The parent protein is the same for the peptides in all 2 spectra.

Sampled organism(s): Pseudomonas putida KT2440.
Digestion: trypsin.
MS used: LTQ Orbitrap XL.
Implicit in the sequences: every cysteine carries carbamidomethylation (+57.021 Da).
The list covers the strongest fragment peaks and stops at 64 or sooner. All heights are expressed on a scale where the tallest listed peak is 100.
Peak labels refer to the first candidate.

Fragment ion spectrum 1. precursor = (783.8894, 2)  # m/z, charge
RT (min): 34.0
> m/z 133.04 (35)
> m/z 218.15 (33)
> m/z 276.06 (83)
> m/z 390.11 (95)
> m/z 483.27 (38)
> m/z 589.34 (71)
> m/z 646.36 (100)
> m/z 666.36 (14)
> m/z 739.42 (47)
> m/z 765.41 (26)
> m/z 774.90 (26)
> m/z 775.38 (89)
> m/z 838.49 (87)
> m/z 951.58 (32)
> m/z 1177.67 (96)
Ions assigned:
a1+ 133.04
y2+ 218.15
b2+ 276.06
b3+ 390.11
y4+ 483.27
y10++ 589.34
y11++ 646.36
y6+ 739.42
precursor-NH3++ 775.38
y7+ 838.49
y8+ 951.58
y10+ 1177.67
Best match: CDNPEIVKQHQAK
Match confidence: 0.99

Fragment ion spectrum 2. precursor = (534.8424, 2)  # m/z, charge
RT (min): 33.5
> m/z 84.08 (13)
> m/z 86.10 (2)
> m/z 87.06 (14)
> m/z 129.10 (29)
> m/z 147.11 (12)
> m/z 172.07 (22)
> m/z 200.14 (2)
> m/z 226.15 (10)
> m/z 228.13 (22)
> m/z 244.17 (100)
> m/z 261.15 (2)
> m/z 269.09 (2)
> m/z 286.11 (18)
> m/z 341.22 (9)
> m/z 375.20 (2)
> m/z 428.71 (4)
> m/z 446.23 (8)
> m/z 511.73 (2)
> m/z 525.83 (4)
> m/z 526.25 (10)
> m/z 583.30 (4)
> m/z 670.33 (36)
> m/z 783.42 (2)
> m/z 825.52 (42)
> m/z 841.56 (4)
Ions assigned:
imm(K-NH3) 84.08
imm(L/I) 86.10
y1-H2O+ 129.10
y1+ 147.11
a2+ 200.14
y2-H2O+ 226.15
b2+ 228.13
y2+ 244.17
b3+ 341.22
precursor-H2O++ 525.83
b7+ 825.52
y7+ 841.56
Best match: VQIIKKDPK
Match confidence: 0.98

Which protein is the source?
Probable malate:quinone oxidoreductase 1 (mqo1, Q88PU7).

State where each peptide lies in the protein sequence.
CDNPEIVKQHQAK (273-285), VQIIKKDPK (396-404).

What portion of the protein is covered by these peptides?
Covered: 22 of 502 residues = 4%.